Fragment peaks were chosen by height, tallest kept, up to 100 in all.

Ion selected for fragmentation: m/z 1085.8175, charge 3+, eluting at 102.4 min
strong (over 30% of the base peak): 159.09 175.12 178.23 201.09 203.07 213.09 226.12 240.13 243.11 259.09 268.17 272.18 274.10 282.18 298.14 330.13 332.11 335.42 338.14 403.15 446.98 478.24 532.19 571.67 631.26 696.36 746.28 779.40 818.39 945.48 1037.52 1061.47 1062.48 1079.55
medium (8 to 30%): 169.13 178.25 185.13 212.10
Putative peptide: no peptide assigned

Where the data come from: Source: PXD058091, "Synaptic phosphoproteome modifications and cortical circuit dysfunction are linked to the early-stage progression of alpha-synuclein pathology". In terms of species, the sample is from Mus musculus. Recorded for this sample: strain: C57; material: sensorimotor cortex homogenate; treatment: alpha-synuclein preformed fibrils; time: 3 months post-injection; extract: phosphopeptide enrichment (PolyMAC). Enzyme used for proteolysis: trypsin. Instrument used: Orbitrap Fusion Lumos. Fragmentation used: HCD.